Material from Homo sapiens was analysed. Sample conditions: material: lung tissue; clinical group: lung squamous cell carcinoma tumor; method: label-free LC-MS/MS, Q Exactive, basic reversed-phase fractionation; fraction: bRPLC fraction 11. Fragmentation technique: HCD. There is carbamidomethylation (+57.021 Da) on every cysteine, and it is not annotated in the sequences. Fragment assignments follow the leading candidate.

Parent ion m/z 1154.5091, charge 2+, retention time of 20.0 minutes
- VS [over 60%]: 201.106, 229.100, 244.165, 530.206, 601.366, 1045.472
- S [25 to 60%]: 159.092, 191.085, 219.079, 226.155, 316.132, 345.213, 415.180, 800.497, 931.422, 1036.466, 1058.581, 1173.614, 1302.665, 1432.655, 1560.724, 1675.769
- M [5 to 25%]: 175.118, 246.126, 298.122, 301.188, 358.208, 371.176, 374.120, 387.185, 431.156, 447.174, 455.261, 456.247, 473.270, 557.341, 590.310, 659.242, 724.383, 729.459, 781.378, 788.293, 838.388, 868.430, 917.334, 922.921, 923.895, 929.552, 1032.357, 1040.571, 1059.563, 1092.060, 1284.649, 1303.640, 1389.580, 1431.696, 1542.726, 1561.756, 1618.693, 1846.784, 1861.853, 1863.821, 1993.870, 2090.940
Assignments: y2 244.165; y3 345.213; y4 473.270; y5 601.366; y6 729.459; y7 800.497; y8 929.552; y9 1058.581; y10 1173.614; y11 1302.665; y12 1431.696; y13 1560.724; y14 1675.769; y14^2 838.388; y15 1861.853; y15^2 931.422; y17^2 1045.472; b2 219.079; b3 316.132; b4 447.174; y2-H2O 226.155; y4-H2O 455.261; y4-NH3 456.247; y9-H2O 1040.571; y11-H2O 1284.649; y13-H2O 1542.726; y15-NH3^2 922.921; y17-H2O^2 1036.466; b3-H2O 298.122; a2 191.085; internal MP-CO 201.106; internal MP 229.100; internal KQT 358.208; internal DEE 374.120; internal PMW 415.180; internal WDE 431.156; internal PMWD 530.206; internal PMWDEE 788.293; Imm-W 159.092
Putative peptide: SMPMWDEEEDEEAKKQTPK (0.99)
Modifications: none
Theoretical neutral mass: 2307.0035 Da
Error: +0.1 ppm
Explained intensity: 77%
Measured neutral mass: 2307.004 Da
Order not shown by the fragments: S1-M2, P18-K19